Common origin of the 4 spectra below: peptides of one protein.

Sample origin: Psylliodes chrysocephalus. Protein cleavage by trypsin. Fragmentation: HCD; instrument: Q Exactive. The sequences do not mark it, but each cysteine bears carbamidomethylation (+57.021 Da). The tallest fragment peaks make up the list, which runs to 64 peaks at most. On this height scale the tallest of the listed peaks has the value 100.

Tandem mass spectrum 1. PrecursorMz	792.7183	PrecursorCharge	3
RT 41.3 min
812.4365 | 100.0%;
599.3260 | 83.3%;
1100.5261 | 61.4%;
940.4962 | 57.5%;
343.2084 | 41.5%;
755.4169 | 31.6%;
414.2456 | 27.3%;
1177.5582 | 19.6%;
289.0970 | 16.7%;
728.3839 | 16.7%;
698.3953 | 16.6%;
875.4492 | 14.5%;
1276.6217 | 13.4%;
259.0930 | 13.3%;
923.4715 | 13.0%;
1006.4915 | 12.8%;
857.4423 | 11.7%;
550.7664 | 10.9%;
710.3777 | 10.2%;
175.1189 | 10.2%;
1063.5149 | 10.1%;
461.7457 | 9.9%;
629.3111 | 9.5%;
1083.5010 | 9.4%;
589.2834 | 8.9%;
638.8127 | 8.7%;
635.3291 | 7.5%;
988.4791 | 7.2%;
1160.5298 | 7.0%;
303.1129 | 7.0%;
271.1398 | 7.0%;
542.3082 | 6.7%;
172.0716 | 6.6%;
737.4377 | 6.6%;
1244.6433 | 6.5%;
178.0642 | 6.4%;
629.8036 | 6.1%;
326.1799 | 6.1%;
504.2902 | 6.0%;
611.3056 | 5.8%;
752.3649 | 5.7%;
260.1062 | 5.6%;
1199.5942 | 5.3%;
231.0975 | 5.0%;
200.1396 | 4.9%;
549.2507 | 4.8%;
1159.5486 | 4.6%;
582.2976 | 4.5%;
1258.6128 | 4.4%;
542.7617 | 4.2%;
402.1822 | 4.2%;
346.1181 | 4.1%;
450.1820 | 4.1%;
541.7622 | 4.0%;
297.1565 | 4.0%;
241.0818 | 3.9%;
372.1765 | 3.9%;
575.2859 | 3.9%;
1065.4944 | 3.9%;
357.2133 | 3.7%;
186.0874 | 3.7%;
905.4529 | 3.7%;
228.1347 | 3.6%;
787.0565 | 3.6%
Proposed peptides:
1. EEIKEVFMGNVCQGGVGQAPAR (0.99)
Peak annotations: int(GN) 172.07, y1 175.12, int(QG) 186.09, a2 231.10, b2-H2O 241.08, b2 259.09, int(VC) 260.11, int(GNV) 271.14, int(CQ) 289.10, int(QAP) 297.16, int(MGN) 303.11, y3-NH3 326.18, y3 343.21, int(CQG) 346.12, int(KEV) 357.21, b3 372.18, int(MGNV) 402.18, y4 414.25, int(FMGN) 450.18, y5 542.31, y11^2+ 550.77, y6-NH3 582.30, b10^2+ 589.28, y6 599.33, b5-H2O 611.31, b5 629.31, b11^2+ 638.81, y7 698.40, b6-H2O 710.38, b6 728.38, y8 755.42, y9 812.44, b7-H2O 857.44, b7 875.45, y10-NH3 923.47, y10 940.50, b8-H2O 988.48, b8 1006.49, b9 1063.51, y11-NH3 1083.50, y11 1100.53, b10-H2O 1159.55, b10-NH3 1160.53, b10 1177.56, y12 1199.59, b11-H2O 1258.61, b11 1276.62

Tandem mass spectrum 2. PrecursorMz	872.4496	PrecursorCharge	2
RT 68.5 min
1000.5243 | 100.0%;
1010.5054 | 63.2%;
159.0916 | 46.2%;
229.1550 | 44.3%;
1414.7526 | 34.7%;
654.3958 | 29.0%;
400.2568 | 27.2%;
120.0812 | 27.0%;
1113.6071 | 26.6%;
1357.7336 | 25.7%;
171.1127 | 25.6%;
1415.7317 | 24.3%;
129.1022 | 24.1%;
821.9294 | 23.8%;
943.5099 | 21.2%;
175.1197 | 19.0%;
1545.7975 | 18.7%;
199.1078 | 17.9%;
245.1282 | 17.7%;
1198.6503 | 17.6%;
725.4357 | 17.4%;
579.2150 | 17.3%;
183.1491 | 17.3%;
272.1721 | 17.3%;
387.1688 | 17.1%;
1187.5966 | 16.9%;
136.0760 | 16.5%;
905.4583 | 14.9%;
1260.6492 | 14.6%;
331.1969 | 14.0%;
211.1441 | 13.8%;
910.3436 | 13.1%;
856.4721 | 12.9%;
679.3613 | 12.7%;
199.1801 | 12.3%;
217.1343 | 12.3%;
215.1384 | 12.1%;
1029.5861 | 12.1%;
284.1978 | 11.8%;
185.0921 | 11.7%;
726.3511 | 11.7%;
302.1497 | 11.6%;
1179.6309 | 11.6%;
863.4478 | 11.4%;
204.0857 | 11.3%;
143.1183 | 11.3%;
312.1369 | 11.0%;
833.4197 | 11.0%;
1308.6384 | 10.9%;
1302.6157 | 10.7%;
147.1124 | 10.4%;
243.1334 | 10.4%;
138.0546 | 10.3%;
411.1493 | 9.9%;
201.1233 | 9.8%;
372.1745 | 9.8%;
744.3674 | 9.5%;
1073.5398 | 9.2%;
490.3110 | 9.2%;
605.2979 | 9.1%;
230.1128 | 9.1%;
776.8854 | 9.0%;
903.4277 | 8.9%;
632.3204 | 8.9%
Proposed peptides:
1. TPMGPFLGSMAPLTAPR (0.99)
Peak annotations: immonium F 120.08, a2 171.11, y1 175.12, int(PL-CO) 183.15, b2 199.11, int(PL) 211.14, int(LT) 215.14, int(PF-CO) 217.13, int(PF) 245.13, y2 272.17, a3 302.15, b3-H2O 312.14, b4 387.17, y6 654.40, y13^2+ 679.36, y7 725.44, b7 744.37, y16^2+ 821.93, y8 856.47, p-H2O^2+ 863.45, y9 943.51, y10 1000.52, y11 1113.61, y13 1357.73, y14 1414.75, y15 1545.80

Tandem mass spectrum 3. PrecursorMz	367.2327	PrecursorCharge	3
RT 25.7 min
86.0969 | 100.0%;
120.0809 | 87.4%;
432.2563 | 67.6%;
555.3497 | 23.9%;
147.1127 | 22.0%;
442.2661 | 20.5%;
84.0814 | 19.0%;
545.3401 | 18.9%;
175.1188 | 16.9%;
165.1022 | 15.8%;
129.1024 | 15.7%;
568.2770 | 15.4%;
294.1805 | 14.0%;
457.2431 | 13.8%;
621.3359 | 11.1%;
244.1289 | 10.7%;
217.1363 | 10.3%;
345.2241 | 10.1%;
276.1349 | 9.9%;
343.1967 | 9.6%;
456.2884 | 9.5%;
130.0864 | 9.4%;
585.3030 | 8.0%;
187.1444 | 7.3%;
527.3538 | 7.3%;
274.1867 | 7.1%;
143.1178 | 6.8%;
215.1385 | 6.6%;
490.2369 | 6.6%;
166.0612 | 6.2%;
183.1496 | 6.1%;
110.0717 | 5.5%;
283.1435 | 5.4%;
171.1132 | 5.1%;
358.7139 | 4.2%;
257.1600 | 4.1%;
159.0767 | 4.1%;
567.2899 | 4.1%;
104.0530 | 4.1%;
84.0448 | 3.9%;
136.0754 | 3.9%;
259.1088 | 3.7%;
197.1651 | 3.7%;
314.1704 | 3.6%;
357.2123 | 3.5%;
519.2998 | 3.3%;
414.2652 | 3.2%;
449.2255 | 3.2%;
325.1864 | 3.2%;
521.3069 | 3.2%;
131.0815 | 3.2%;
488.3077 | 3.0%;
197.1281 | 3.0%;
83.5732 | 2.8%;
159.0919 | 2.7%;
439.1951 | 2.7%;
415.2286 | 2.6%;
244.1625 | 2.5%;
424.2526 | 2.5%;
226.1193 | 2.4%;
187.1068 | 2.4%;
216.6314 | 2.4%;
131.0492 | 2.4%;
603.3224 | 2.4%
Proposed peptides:
1. KDVVIISAVR (0.99)
Peak annotations: immonium K-NH3 84.08, immonium L/I 86.10, int(SA-CO) 131.08, int(AV-CO) 143.12, int(SA) 159.08, int(AV) 171.11, y1 175.12, y4^2+ 216.63, b2-H2O 226.12, b2 244.13, y2-NH3 257.16, y2 274.19, int(DVV) 314.17, b3-H2O 325.19, b3 343.20, y3 345.22, y4-NH3 415.23, b4-H2O 424.25, y4 432.26, b4 442.27, a5 527.35, y5 545.34, b5 555.35

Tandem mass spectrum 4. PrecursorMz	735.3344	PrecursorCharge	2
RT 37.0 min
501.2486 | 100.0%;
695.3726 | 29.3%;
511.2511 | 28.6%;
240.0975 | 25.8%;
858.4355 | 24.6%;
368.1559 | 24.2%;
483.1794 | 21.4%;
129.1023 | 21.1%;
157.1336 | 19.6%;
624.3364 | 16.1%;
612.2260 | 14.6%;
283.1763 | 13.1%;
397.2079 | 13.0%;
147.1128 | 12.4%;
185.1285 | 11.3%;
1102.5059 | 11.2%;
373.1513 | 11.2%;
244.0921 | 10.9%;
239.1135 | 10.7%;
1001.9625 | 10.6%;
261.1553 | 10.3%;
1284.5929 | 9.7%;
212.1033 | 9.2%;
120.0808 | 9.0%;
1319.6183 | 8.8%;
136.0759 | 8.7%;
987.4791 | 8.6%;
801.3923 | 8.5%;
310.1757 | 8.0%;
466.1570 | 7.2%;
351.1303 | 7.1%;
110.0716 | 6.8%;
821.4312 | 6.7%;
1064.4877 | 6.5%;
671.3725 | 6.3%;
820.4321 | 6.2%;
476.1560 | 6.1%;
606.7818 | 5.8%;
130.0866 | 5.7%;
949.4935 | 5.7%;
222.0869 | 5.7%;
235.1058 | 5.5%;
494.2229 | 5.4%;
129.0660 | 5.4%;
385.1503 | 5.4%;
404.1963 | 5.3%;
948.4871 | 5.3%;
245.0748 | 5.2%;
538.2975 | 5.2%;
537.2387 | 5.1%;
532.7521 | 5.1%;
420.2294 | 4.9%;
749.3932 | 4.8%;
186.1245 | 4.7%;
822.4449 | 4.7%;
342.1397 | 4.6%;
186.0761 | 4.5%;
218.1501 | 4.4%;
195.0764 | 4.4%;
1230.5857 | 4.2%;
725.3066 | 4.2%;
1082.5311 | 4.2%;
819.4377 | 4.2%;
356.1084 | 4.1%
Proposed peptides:
1. [Gln->pyro-Glu]-QQQDEYAINSYK (0.99)
Peak annotations: y1-H2O 129.10, y1-NH3 130.09, immonium Y 136.08, y1 147.11, int(AI-CO) 157.13, int(AI) 185.13, a2 212.10, b2-H2O 222.09, int(YA) 235.11, b2 240.10, int(QD) 244.09, int(DE) 245.07, y2 310.18, b3-NH3 351.13, b3 368.16, y3 397.21, b4-NH3 466.16, b4 483.18, y4-NH3 494.22, y4 511.25, y10-H2O^2+ 606.78, b5 612.23, y5 624.34, y6 695.37, y7 858.44, y8 987.48, y9 1102.51

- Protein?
  acetyl-CoA C-acetyltransferase (PSYICH_LOCUS9328, A0A9P0CYT3).

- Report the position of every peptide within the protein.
  KDVVIISAVR (22-31), TPMGPFLGSMAPLTAPR (32-48), EEIKEVFMGNVCQGGVGQAPAR (66-87), QQQDEYAINSYK (191-202).

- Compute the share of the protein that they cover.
  Coverage 15% (61/410 residues).